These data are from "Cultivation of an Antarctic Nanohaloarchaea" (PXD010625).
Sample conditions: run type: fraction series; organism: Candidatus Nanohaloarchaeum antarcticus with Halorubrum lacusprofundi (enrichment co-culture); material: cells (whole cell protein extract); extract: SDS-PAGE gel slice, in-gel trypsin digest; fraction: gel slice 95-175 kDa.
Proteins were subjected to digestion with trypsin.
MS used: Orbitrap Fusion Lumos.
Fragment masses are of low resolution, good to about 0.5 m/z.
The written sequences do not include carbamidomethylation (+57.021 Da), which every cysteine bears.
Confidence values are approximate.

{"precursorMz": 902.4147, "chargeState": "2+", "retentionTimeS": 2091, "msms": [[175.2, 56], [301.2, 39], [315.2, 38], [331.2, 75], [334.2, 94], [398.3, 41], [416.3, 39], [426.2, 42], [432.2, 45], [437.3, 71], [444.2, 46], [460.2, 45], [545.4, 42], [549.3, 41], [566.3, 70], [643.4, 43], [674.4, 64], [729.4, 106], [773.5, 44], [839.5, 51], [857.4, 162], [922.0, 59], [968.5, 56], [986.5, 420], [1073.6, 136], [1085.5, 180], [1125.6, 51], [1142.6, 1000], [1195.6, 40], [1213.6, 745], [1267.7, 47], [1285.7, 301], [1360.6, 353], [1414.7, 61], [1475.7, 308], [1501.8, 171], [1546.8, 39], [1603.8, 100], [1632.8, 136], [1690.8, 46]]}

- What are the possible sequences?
  LSGADFAGVEQYEFDR
Chance of being right: 99%
Next best: -

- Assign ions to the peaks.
  y1 (175.2); a4 (301.2); a5 (416.3); b5-18 (426.2); y3 (437.3); b5 (444.2); y4-17 (549.3); y4 (566.3); y5 (729.4); y6-18 (839.5); y6 (857.4); y7-18 (968.5); y7 (986.5); y8 (1085.5); y9-17 (1125.6); y9 (1142.6); y10-18 (1195.6); y10 (1213.6); y11 (1360.6); y12 (1475.7); y13 (1546.8); y14 (1603.8); y15 (1690.8)

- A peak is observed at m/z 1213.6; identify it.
  The ion at m/z 1213.6 is y10, corresponding to the last 10 residues (AGVEQYEFDR), charge 1+.

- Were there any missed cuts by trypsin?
  Count: 0.

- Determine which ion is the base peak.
  What appears at m/z 1142.6 is y9, namely the last 9 residues (GVEQYEFDR), charge 1+.

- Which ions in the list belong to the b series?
  b5.